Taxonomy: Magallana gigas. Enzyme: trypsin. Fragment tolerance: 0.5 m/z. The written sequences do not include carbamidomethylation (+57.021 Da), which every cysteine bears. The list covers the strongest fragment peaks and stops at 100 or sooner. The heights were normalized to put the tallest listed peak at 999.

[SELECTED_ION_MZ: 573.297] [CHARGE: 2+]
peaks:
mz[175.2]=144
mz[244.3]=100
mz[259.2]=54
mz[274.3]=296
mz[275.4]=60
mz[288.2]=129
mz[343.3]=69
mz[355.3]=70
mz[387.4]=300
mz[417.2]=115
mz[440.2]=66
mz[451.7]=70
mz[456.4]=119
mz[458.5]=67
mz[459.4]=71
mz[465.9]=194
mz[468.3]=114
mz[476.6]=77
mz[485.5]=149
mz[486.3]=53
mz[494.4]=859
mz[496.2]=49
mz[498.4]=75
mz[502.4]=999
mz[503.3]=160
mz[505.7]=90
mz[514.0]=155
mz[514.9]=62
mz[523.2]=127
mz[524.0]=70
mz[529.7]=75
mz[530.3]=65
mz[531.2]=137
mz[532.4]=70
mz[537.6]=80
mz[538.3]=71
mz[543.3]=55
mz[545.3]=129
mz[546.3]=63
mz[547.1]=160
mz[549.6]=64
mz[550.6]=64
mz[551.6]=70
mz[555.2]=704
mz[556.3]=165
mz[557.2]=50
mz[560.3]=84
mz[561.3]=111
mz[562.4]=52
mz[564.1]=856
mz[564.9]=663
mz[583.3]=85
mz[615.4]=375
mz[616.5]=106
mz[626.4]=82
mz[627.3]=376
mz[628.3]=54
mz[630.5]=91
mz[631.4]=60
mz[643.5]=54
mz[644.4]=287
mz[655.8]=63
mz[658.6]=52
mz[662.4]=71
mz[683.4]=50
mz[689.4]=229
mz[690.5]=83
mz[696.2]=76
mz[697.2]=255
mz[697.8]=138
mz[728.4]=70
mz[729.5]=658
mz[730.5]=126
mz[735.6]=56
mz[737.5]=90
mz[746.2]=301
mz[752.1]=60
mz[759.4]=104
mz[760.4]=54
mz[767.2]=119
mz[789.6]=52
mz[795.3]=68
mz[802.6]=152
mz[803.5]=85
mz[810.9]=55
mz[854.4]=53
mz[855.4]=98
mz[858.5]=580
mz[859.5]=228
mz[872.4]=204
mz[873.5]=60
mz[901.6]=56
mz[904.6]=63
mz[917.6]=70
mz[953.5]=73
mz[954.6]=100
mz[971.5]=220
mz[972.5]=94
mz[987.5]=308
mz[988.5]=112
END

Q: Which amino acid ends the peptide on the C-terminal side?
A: Arginine, written R.

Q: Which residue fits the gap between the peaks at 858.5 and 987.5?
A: The observed gap, 129.0, agrees with the residue mass of glutamate (E), 129.0.

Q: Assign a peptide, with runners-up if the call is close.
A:
#1 SAEENLDIVR, 90%

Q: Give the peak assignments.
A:
| m/z | ion |
|---|---|
| 175.2 | y1+ |
| 274.3 | y2+ |
| 288.2 | b3+ |
| 387.4 | y3+ |
| 417.2 | b4+ |
| 494.4 | y8++ |
| 502.4 | y4+ |
| 503.3 | y4+ M+1 |
| 531.2 | b5+ |
| 564.1 | parent-H2O++ |
| 615.4 | y5+ |
| 616.5 | y5+ M+1 |
| 626.4 | b6-H2O+ |
| 627.3 | b6-NH3+ |
| 628.3 | b6-NH3+ M+1 |
| 644.4 | b6+ |
| 729.5 | y6+ |
| 730.5 | y6+ M+1 |
| 759.4 | b7+ |
| 760.4 | b7+ M+1 |
| 854.4 | b8-H2O+ |
| 855.4 | b8-NH3+ |
| 858.5 | y7+ |
| 859.5 | y7+ M+1 |
| 872.4 | b8+ |
| 873.5 | b8+ M+1 |
| 953.5 | b9-H2O+ |
| 954.6 | b9-NH3+ |
| 971.5 | b9+ |
| 972.5 | b9+ M+1 |
| 987.5 | y8+ |
| 988.5 | y8+ M+1 |

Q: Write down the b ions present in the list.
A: b3, b4, b5, b6, b7, b8 and b9.

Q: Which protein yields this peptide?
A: Complex 1 LYR protein domain-containing protein (A0A8W8K7J8), residues 56 to 65.

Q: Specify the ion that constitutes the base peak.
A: The identity of the m/z 502.4 peak is y4+: the last 4 residues (DIVR), charge 1+.

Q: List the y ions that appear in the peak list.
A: y1, y2, y3, y4, y5, y6, y7 and y8.